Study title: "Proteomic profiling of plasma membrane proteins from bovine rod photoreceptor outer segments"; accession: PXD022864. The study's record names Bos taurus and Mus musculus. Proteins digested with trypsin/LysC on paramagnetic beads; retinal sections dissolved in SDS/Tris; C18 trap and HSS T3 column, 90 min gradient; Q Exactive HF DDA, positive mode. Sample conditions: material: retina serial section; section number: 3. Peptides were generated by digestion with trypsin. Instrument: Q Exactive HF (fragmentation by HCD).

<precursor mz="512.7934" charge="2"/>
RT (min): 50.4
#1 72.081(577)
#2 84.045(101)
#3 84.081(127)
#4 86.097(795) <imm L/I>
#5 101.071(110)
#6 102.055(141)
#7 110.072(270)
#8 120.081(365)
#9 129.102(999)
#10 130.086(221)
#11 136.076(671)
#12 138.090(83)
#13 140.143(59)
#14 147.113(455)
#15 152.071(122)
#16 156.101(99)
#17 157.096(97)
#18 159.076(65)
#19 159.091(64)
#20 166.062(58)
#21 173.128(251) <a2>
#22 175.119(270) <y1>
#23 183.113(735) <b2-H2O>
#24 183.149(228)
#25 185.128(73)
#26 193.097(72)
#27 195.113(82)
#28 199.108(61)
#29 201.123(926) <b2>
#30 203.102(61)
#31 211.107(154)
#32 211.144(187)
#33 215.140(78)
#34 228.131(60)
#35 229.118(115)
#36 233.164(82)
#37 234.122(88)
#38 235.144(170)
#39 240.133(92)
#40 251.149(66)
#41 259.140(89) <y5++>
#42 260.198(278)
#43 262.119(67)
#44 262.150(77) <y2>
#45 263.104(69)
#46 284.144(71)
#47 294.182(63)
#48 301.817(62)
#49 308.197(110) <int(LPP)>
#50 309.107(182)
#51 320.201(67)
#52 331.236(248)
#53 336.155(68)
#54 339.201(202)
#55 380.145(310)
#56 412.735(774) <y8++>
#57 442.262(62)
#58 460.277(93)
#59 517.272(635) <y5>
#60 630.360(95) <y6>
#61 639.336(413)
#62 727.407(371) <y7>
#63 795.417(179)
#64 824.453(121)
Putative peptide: SLPPIPSASR [0.99]
PTMs: none | Chemical formula: C45H77N13O14 | Theoretical neutral mass: 1023.5713 Da | Cleavages seen: 6 of 9